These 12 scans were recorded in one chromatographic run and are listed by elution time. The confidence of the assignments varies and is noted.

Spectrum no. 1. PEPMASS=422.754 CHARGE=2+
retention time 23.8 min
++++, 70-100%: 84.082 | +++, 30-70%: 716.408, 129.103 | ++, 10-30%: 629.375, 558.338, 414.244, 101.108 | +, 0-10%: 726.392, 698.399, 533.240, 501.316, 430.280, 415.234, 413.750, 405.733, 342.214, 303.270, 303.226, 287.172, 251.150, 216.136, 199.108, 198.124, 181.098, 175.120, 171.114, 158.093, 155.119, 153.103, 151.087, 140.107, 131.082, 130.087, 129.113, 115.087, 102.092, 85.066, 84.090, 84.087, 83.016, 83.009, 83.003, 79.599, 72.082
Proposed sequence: KSAGAAK[+56.0262]R
Chance of being right: 90%
Explained intensity: 69%
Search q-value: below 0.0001
Residues whose order the peaks leave open: A6-K7
Fragment annotation: [(175.120, "y1"), (430.280, "y3"), (501.316, "y4"), (558.338, "y5"), (629.375, "y6"), (716.408, "y7"), (216.136, "b2"), (287.172, "b3"), (415.234, "b5"), (158.093, "y1-17"), (342.214, "y2-17"), (698.399, "y7-18"), (198.124, "b2-18"), (199.108, "b2-17"), (101.108, "a1"), (413.750, "parent-18(2+)"), (414.244, "parent-17(2+)"), (84.082, "immonium K-17"), (129.113, "immonium R")]

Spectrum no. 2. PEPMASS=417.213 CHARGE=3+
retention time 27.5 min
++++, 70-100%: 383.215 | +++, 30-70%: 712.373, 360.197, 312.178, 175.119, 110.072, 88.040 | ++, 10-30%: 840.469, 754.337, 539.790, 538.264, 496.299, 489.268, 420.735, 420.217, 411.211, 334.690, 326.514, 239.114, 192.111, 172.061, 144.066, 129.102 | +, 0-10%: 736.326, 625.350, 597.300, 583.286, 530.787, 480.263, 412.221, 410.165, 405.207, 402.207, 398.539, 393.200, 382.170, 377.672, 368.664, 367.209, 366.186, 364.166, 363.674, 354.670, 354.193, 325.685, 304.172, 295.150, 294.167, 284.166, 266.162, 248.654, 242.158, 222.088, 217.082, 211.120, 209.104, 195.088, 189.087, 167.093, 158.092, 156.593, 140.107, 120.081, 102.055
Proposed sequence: none found

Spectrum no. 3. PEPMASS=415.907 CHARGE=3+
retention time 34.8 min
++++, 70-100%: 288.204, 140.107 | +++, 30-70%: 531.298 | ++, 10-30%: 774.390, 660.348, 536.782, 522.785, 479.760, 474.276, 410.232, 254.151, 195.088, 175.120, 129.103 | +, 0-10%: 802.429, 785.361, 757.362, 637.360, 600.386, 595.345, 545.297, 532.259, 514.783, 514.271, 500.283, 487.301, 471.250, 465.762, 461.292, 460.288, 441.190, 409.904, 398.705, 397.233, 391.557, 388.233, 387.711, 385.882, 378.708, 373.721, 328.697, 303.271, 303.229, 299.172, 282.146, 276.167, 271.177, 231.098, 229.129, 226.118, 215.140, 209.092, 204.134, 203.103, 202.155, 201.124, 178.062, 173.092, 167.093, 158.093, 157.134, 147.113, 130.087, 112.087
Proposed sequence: K[+56.0262]NKYRPDLR
Chance of being right: 85%
Explained intensity: 48%
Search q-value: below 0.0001
Residues whose order the peaks leave open: P6-D7
Fragment annotation: [(175.120, "y1"), (288.204, "y2"), (500.283, "y4"), (328.697, "y5(2+)"), (410.232, "y6(2+)"), (474.276, "y7(2+)"), (531.298, "y8(2+)"), (299.172, "b2"), (373.721, "b5(2+)"), (479.760, "b7(2+)"), (158.093, "y1-17"), (802.429, "y6-17"), (465.762, "y7-17(2+)"), (522.785, "y8-17(2+)"), (282.146, "b2-17"), (471.250, "b7-17(2+)"), (157.134, "a1"), (271.177, "a2"), (409.904, "parent-18(3+)"), (112.087, "immonium R-17")]

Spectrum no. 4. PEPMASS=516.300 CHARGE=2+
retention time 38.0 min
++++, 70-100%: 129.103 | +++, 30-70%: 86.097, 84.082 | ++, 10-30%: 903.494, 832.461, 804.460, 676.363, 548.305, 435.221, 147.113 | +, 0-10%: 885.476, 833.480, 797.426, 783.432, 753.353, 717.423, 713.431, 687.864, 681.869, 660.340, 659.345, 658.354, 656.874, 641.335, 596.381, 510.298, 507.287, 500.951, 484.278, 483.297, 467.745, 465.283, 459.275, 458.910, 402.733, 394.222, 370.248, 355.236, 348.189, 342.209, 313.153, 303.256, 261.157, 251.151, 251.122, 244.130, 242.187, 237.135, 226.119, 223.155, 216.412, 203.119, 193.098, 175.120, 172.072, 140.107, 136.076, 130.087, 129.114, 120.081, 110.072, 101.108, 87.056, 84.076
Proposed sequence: KADALK[+56.0262]AMK
Chance of being right: 75%
Fragment annotation: [(147.113, "y1"), (717.423, "y6"), (832.461, "y7"), (903.494, "y8"), (342.209, "b6(2+)"), (885.476, "b8"), (129.103, "y1-18"), (130.087, "y1-17"), (101.108, "a1"), (507.287, "parent-18(2+)"), (84.082, "immonium K-17"), (86.097, "immonium L/I")]

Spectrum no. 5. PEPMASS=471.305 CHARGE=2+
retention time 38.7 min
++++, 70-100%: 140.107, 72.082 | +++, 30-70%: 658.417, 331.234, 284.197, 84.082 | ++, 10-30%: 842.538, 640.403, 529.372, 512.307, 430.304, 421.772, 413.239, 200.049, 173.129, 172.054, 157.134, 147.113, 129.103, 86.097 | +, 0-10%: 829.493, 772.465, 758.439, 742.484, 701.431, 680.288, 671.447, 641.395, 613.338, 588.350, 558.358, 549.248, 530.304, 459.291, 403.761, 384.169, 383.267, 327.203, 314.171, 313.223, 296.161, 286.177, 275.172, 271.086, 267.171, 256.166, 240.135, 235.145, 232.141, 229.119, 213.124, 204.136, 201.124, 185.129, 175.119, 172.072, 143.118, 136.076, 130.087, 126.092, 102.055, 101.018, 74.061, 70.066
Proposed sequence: VK[+56.0262]EVVK[+56.0262]K
Chance of being right: 90%
Explained intensity: 59%
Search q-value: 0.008
Residues whose order the peaks leave open: none
Fragment annotation: [(147.113, "y1"), (331.234, "y2"), (430.304, "y3"), (529.372, "y4"), (658.417, "y5"), (842.538, "y6"), (421.772, "y6(2+)"), (284.197, "b2"), (413.239, "b3"), (512.307, "b4"), (129.103, "y1-18"), (130.087, "y1-17"), (313.223, "y2-18"), (640.403, "y5-18"), (641.395, "y5-17"), (267.171, "b2-17"), (201.124, "int EV-28"), (229.119, "int EV"), (286.177, "int K[+56.0262]E-28"), (296.161, "int K[+56.0262]E-18"), (314.171, "int K[+56.0262]E"), (383.267, "int VVK[+56.0262]"), (72.082, "immonium V"), (84.082, "immonium K-17"), (102.055, "immonium E")]

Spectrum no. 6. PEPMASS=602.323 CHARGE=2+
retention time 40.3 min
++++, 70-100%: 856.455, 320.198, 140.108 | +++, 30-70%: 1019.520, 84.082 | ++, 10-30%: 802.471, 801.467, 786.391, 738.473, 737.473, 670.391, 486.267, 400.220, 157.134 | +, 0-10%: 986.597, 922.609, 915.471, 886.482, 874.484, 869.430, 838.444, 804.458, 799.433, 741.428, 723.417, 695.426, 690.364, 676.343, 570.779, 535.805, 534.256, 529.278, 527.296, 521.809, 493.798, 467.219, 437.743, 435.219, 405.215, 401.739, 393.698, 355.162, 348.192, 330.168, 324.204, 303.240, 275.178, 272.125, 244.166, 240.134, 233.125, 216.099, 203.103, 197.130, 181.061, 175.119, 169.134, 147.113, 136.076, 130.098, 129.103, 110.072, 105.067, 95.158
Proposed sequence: K[+56.0262]YGEK[+56.0262]RPVD
Chance of being right: 90%
Explained intensity: 48%
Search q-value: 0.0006
Residues whose order the peaks leave open: P7-V8
Fragment annotation: [(330.168, "y3"), (486.267, "y4"), (670.391, "y5"), (799.433, "y6"), (400.220, "y6(2+)"), (856.455, "y7"), (1019.520, "y8"), (348.192, "b2"), (405.215, "b3"), (534.256, "b4"), (874.484, "b6"), (437.743, "b6(2+)"), (535.805, "b8(2+)"), (838.444, "y7-18"), (527.296, "b8-17(2+)"), (157.134, "a1"), (320.198, "a2"), (169.134, "int PV-28"), (197.130, "int PV"), (136.076, "immonium Y")]

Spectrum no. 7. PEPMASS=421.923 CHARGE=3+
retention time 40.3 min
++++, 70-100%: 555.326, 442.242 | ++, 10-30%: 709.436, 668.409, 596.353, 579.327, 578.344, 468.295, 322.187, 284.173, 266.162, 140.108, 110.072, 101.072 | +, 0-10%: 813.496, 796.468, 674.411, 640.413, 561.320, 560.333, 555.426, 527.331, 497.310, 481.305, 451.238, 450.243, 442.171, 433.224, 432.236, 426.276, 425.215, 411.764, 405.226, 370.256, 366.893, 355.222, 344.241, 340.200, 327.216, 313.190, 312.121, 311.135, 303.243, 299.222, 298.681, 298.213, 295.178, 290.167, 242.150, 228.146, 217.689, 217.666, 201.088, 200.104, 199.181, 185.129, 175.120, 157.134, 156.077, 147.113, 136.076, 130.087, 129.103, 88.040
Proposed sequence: RAVDLIQK[+56.0262]HK
Chance of being right: 90%
Explained intensity: 77%
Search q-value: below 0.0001
Residues whose order the peaks leave open: R1-A2
Fragment annotation: [(147.113, "y1"), (284.173, "y2"), (468.295, "y3"), (596.353, "y4"), (298.681, "y4(2+)"), (709.436, "y5"), (355.222, "y5(2+)"), (411.764, "y6(2+)"), (313.190, "y7(3+)"), (228.146, "b2"), (327.216, "b3"), (442.242, "b4"), (555.326, "b5"), (668.409, "b6"), (796.468, "b7"), (129.103, "y1-18"), (130.087, "y1-17"), (266.162, "y2-18"), (578.344, "y4-18"), (579.327, "y4-17"), (290.167, "y4-17(2+)"), (425.215, "b4-17"), (299.222, "a3"), (527.331, "a5"), (640.413, "a6"), (242.150, "int IQ"), (322.187, "int K[+56.0262]H"), (88.040, "immonium D"), (101.072, "immonium Q"), (110.072, "immonium H")]

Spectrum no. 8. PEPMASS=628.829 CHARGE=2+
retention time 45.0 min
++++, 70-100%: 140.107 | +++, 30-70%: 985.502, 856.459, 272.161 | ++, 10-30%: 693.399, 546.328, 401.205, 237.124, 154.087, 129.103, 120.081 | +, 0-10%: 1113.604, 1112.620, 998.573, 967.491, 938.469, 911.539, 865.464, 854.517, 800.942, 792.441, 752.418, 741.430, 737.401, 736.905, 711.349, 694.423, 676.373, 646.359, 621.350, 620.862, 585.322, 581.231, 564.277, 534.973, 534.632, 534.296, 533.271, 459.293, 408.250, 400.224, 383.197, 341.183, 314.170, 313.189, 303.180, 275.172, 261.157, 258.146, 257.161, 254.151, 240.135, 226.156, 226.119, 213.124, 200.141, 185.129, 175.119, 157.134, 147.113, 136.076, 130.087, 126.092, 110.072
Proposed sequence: SK[+56.0262]EYFSK[+56.0262]QK
Chance of being right: 90%
Explained intensity: 51%
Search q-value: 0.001
Residues whose order the peaks leave open: none
Fragment annotation: [(147.113, "y1"), (275.172, "y2"), (459.293, "y3"), (546.328, "y4"), (693.399, "y5"), (856.459, "y6"), (985.502, "y7"), (585.322, "y8(2+)"), (272.161, "b2"), (401.205, "b3"), (564.277, "b4"), (129.103, "y1-18"), (130.087, "y1-17"), (257.161, "y2-18"), (258.146, "y2-17"), (676.373, "y5-17"), (967.491, "y7-18"), (254.151, "b2-18"), (383.197, "b3-18"), (313.189, "int K[+56.0262]Q"), (314.170, "int K[+56.0262]E"), (120.081, "immonium F"), (136.076, "immonium Y")]

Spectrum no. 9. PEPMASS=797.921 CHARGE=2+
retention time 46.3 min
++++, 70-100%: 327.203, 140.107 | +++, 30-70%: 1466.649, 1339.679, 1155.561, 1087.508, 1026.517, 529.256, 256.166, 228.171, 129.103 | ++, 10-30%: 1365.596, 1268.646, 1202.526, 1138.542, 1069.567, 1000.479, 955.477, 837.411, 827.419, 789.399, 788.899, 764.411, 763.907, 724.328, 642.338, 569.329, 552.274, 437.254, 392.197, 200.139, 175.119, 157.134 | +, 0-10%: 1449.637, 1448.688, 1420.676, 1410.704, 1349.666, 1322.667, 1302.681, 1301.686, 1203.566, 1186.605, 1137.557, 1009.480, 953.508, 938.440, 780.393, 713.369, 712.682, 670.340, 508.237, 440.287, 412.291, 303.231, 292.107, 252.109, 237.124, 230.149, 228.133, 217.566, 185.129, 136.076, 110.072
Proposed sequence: K[+56.0262]AALEAQNALHNMK
Chance of being right: 85%
Explained intensity: 53%
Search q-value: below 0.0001
Residues whose order the peaks leave open: N12-K14
Fragment annotation: [(392.197, "y3"), (529.256, "y4"), (642.338, "y5"), (713.369, "y6"), (827.419, "y7"), (955.477, "y8"), (1026.517, "y9"), (1155.561, "y10"), (1268.646, "y11"), (1339.679, "y12"), (670.340, "y12(2+)"), (1410.704, "y13"), (256.166, "b2"), (327.203, "b3"), (440.287, "b4"), (569.329, "b5"), (953.508, "b9"), (129.103, "y1-18"), (1009.480, "y9-17"), (1137.557, "y10-18"), (1138.542, "y10-17"), (157.134, "a1"), (228.171, "a2"), (412.291, "a4"), (185.129, "int AL"), (252.109, "int HN"), (110.072, "immonium H")]

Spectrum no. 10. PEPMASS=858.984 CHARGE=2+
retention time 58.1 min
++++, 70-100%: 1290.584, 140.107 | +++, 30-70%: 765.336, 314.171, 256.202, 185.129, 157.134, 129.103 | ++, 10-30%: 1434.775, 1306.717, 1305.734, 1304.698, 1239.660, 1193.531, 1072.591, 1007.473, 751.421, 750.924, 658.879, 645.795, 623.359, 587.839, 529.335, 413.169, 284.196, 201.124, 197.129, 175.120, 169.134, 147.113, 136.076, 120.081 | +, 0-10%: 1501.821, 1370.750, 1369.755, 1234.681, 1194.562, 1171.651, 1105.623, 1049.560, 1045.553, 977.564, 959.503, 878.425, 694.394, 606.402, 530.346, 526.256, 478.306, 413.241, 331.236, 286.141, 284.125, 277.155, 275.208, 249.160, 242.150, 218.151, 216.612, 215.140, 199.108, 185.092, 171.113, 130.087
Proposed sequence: KSPVAK[+56.0262]DVDLEFLAK selected as M+1
Chance of being right: 40%
Fragment annotation: [(147.113, "y1"), (218.151, "y2"), (331.236, "y3"), (478.306, "y4"), (1049.560, "y9"), (1304.698, "y11"), (750.924, "y13(2+)"), (129.103, "y1-18"), (130.087, "y1-17"), (201.124, "y2-17"), (199.108, "b2-17"), (120.081, "immonium F"), (751.421, "y13(2+) iso1")]

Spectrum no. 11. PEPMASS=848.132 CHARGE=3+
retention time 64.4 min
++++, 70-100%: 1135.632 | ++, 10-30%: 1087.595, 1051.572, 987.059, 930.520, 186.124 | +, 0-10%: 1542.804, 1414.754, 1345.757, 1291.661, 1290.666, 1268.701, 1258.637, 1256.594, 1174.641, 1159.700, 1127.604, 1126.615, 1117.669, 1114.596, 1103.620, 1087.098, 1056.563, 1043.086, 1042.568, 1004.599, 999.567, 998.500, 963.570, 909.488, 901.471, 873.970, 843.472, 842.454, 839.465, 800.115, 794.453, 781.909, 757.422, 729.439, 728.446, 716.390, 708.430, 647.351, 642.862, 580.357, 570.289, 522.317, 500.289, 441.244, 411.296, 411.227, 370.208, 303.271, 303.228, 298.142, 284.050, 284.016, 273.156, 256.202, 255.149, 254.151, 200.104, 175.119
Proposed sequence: SGKPAELLK[+56.0262]MFGIDRDAIAQAVR
Chance of being right: 90%
Explained intensity: 77%
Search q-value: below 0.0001
Residues whose order the peaks leave open: S1-G2, G12-I13, A17-V22
Fragment annotation: [(175.119, "y1"), (728.446, "y7"), (843.472, "y8"), (999.567, "y9"), (500.289, "y9(2+)"), (1114.596, "y10"), (642.862, "y12(2+)"), (716.390, "y13(2+)"), (781.909, "y14(2+)"), (873.970, "y15(2+)"), (930.520, "y16(2+)"), (987.059, "y17(2+)"), (1051.572, "y18(2+)"), (1087.098, "y19(2+)"), (1135.632, "y20(2+)"), (800.115, "y21(3+)"), (273.156, "b3"), (370.208, "b4"), (441.244, "b5"), (570.289, "b6"), (1414.754, "y13-17"), (1042.568, "y18-18(2+)"), (1126.615, "y20-18(2+)"), (255.149, "b3-18"), (842.454, "parent-17(3+)"), (186.124, "int GK"), (200.104, "int AQ"), (298.142, "int PAE"), (411.227, "int PAEL"), (411.296, "int LLK[+56.0262]"), (708.430, "int PAELLK[+56.0262]"), (1087.595, "y19(2+) iso1")]

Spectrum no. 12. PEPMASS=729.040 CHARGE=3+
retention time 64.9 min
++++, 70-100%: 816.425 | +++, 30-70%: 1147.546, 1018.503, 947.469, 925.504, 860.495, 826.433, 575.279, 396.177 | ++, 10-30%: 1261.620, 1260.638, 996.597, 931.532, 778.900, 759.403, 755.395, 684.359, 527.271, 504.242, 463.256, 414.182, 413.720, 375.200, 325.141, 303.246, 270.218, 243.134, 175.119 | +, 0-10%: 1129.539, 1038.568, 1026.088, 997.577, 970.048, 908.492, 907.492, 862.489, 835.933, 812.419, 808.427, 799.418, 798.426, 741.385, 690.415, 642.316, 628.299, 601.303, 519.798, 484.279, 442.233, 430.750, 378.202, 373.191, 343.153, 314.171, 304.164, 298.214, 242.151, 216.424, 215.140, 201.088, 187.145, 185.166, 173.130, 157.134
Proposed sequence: [+56.0262]-KIGEAEAAVIEAMGK[+56.0262]AEAER
Chance of being right: 50%
Next best: K[+56.0262]IGEAEAAVIEAMGK[+56.0262]AEAER (35%)
The site of the modification is ambiguous.
Fragment annotation under the best match: [(175.119, "y1"), (304.164, "y2"), (375.200, "y3"), (504.242, "y4"), (575.279, "y5"), (759.403, "y6"), (816.425, "y7"), (947.469, "y8"), (1018.503, "y9"), (1147.546, "y10"), (1260.638, "y11"), (298.214, "b2"), (484.279, "b4"), (684.359, "b6"), (755.395, "b7"), (378.202, "b7(2+)"), (826.433, "b8"), (413.720, "b8(2+)"), (925.504, "b9"), (463.256, "b9(2+)"), (519.798, "b10(2+)"), (1129.539, "y10-18"), (808.427, "b8-18"), (907.492, "b9-18"), (157.134, "a1"), (270.218, "a2"), (201.088, "int EA"), (215.140, "int IE-28"), (242.151, "int GK[+56.0262]"), (243.134, "int IE"), (314.171, "int IEA"), (373.191, "int MGK[+56.0262]"), (442.233, "int GK[+56.0262]AE"), (908.492, "b9-18 iso1")]

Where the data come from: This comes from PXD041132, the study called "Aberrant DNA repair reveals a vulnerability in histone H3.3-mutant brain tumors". The sample comes from Homo sapiens. Experimental condition: strain: U2OS; material: cells (histone gel bands from total extract). Digest: trypsin. Spectra were acquired by HCD fragmentation; the instrument was Q Exactive HF.